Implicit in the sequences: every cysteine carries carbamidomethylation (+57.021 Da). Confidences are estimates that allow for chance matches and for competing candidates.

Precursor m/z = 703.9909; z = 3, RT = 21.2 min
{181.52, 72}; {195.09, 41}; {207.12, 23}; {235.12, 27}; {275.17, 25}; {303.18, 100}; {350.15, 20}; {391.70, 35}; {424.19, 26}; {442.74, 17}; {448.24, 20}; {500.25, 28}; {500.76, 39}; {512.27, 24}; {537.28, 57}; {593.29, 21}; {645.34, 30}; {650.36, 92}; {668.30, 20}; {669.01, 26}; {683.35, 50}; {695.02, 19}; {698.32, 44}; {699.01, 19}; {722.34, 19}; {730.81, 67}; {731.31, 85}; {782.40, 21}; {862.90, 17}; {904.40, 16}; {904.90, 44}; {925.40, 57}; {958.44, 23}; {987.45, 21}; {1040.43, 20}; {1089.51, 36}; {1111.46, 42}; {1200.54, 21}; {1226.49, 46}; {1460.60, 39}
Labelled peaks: 195.09 b2+, 207.12 PH-CO internal, 235.12 PH internal, 303.18 y2+, 350.15 PHD internal, 424.19 b5+, 442.74 b9++, 500.25 b10++, 537.28 b6+, 593.29 b12++, 650.36 b7+, 668.30 y5+, 698.32 p-NH3+++, 730.81 y13++, 731.31 y13++ isotope, 904.40 b18++, 925.40 y8+, 958.44 y18++, 1040.43 y9+, 1111.46 y10+, 1226.49 y11+, 1460.60 y13+
Peptide: HGSAALLPHDADGAEYSDQR
Probability correct: 99%
Formula: C88H132N28O33
Monoisotopic mass: 2108.9512 Da
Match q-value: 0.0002
Protein match: Uncharacterized protein (CHLRE_13g567500v5, A0A2K3CZI3)
Location: 606-625
Precursor neutral mass: 2108.951 Da
Likely also present: M[+15.9949]REIVHIQGGQCGNQIGAK [z=3] - 275.17 y3+, 645.34 b5+, 782.40 b6+, 1089.51 y11+

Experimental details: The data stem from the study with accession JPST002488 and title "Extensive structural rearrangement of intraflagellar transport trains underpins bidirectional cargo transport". The biological material was derived from Chlamydomonas reinhardtii. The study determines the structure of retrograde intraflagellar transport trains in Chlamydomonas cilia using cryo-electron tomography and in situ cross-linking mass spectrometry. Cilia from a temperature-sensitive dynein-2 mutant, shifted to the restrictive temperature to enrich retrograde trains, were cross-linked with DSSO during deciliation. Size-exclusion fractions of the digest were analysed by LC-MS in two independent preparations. Sample details: strain: CC-4422 (dhc1b-3, mt+); genotype: dhc1b-3 temperature-sensitive dynein-2 heavy chain mutant; material: cilia; treatment: 34 °C for 10 hours, in situ DSSO cross-linking; medium: Tris-acetate-phosphate (TAP); extract: DSSO cross-linked peptides, size exclusion chromatography fraction; fraction: SEC C4. Proteolysis was carried out with trypsin. Spectra from Orbitrap Eclipse.